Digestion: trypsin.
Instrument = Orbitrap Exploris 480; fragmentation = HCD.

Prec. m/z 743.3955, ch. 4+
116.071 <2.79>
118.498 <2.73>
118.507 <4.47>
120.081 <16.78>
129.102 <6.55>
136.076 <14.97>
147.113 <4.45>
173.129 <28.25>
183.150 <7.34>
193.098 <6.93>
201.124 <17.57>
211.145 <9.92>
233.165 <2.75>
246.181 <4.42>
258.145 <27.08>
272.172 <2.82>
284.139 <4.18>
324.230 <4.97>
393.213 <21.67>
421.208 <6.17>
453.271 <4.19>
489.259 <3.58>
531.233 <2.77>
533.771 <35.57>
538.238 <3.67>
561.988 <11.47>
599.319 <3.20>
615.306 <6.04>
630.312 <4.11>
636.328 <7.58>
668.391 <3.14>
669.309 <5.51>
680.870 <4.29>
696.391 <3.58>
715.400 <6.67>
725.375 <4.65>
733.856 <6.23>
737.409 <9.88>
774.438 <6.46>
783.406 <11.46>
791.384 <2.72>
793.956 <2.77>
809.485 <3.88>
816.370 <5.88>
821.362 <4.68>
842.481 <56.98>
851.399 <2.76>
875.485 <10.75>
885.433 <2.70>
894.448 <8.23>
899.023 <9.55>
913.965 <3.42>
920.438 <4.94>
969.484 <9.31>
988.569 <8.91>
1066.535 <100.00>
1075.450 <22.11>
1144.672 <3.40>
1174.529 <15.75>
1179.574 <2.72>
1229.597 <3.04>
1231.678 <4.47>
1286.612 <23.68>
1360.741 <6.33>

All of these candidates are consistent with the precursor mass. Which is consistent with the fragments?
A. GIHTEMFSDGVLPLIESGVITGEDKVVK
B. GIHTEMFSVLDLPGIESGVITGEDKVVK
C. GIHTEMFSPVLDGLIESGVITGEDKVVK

It is A, GIHTEMFSDGVLPLIESGVITGEDKVVK.

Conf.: 99%
Annotation: y1 = 147.11, y2 = 246.18, y3^2+ = 173.13, y7 = 774.44, y8 = 875.49, y9 = 988.57, y11 = 1144.67, y12 = 1231.68, y13 = 1360.74, y13^2+ = 680.87, y14^2+ = 737.41, y15^2+ = 793.96, y16^2+ = 842.48, y16^3+ = 561.99, y17^2+ = 899.02, b6 = 669.31, b7 = 816.37, b10 = 1075.45, b10^2+ = 538.24, b11 = 1174.53, b17^2+ = 913.97, y1-18 = 129.10, int. LPL = 324.23, int. PLIE = 453.27, F immonium = 120.08